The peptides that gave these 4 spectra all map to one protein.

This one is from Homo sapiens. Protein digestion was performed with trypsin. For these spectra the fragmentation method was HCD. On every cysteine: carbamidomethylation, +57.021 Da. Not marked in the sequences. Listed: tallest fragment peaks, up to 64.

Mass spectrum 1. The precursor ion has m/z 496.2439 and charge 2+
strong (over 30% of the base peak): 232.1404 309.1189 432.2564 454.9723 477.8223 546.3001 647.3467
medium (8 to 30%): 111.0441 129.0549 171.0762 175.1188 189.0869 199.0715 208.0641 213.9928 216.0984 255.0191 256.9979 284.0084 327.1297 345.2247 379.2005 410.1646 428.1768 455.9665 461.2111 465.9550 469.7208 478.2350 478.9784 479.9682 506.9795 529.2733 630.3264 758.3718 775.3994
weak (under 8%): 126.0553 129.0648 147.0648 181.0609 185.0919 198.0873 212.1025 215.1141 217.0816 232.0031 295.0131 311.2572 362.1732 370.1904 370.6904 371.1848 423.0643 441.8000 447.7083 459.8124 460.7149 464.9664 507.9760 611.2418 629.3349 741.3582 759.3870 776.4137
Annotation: y1 +R at 175.12; y2 +G at 232.14; y3 +L at 345.22; y4 +S at 432.26; y5 +N at 546.30; y6 +T at 647.35; y7 +Q at 775.40; b2 +ES at 217.08; y2-17 at 215.11; y5-17 at 529.27; y6-18 at 629.33; y6-17 at 630.33; y7-17 at 758.37; y7-18^2 at 379.20; b2-18 at 199.07; b3-18 at 327.13; b4-18 at 428.18; a2 at 189.09; SQ-18 internal at 198.09; SQ internal at 216.10
Putative peptide: ESQTNSLGR (99%)

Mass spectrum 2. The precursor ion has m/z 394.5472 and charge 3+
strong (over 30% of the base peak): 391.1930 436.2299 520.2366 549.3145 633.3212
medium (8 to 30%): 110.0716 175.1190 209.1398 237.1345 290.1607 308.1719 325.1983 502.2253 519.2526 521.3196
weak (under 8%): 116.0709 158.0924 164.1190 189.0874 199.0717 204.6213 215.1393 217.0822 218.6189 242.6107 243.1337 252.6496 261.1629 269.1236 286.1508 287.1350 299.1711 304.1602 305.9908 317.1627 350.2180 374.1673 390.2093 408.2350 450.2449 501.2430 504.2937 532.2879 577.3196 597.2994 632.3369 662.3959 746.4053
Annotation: y1 +R at 175.12; y2 +Q[+0.9840] at 304.16; y3 +S at 391.19; y4 +E at 520.24; y5 +L at 633.32; y5^2 at 317.16; y6 +I at 746.41; b2 +HV at 237.13; b3 +A at 308.17; b4 +Q at 436.23; b4^2 at 218.62; b5 +I at 549.31; b6 +L at 662.40; y1-17 at 158.09; y2-18 at 286.15; y2-17 at 287.14; y3-17 at 374.17; y4-18 at 502.23; b3-18 at 290.16; b5-17 at 532.29; a2 at 209.14; a4 at 408.24; a5 at 521.32; ES-28 internal at 189.09; ES-18 internal at 199.07; LE-28 internal at 215.14; ES internal at 217.08; LE internal at 243.13; VAQ internal at 299.17; Imm-H at 110.07
Putative peptide: HVAQILESQ[+0.9840]R (99%)

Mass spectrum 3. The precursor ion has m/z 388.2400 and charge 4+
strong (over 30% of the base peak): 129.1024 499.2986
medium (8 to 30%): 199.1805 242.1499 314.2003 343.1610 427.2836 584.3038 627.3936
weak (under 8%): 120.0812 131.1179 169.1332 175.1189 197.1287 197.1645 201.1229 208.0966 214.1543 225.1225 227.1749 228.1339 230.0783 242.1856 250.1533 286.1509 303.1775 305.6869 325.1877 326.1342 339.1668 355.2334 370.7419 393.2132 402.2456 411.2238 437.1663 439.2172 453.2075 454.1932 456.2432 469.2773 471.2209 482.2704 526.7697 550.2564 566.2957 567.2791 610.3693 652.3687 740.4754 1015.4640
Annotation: y1 +R at 175.12; y2 +Q at 303.18; y3 +V at 402.25; y4 +P at 499.30; y4^2 at 250.15; y5 +K at 627.39; y5^2 at 314.20; y6 +I at 740.48; y6^2 at 370.74; y7^2 +L at 427.28; b2 +LQ at 242.15; b3 +L at 355.23; b4 +N at 469.28; b5 +D at 584.30; y2-17 at 286.15; y4-17 at 482.27; y5-17 at 610.37; y5-17^2 at 305.69; b2-17 at 225.12; b5-18 at 566.30; b5-17 at 567.28; a2 at 214.15; PV-28 internal at 169.13; PV internal at 197.13; LL-28 internal at 199.18; LL internal at 227.17; LN internal at 228.13; ND internal at 230.08; IK internal at 242.19; PVQ internal at 325.19; LND internal at 343.16; LNDL internal at 456.24; QLND internal at 471.22
Putative peptide: LQLNDLLIKPVQR (99%)

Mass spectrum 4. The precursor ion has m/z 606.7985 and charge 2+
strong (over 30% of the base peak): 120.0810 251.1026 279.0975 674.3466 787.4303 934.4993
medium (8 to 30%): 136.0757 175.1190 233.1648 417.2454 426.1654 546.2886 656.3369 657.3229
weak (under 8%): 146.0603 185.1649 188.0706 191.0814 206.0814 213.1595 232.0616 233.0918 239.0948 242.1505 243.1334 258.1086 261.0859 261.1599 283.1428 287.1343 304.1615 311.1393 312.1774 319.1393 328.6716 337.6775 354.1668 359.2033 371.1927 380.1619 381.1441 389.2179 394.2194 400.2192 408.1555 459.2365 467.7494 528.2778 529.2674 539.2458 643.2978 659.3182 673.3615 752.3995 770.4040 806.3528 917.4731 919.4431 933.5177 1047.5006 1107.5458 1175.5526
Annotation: y1 +R at 175.12; y2 +Q[+0.9840] at 304.16; y3 +L at 417.25; y4 +E at 546.29; y5 +Q at 674.35; y5^2 at 337.68; y6 +L at 787.43; y6^2 at 394.22; y7 +F at 934.50; y7^2 at 467.75; b2 +DY at 279.10; b3 +F at 426.17; b4 +L at 539.25; y2-17 at 287.13; y3-17 at 400.22; y4-18 at 528.28; y5-18 at 656.34; y5-17 at 657.32; y5-18^2 at 328.67; y6-17 at 770.40; y7-17 at 917.47; y7-17^2 at 459.24; b2-18 at 261.09; b3-18 at 408.16; a2 at 251.10; FL-28 internal at 233.16; LQ internal at 242.15; EL internal at 243.13; QE internal at 258.11; FL internal at 261.16; YF-28 internal at 283.14; YF internal at 311.14; LQE internal at 371.19; FLQ internal at 389.22; Imm-F at 120.08; Imm-Y at 136.08
Putative peptide: DYFLQELQ[+0.9840]R (99%)

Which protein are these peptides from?
Rho guanine nucleotide exchange factor 25 (ARHGEF25, Q86VW2).

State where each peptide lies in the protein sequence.
DYFLQELQR (219-227), LQLNDLLIKPVQR (282-294), HVAQILESQR (460-469), ESQTNSLGR (485-493).

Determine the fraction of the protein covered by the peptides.
The peptides cover 41 of the 580 residues, i.e. 7%.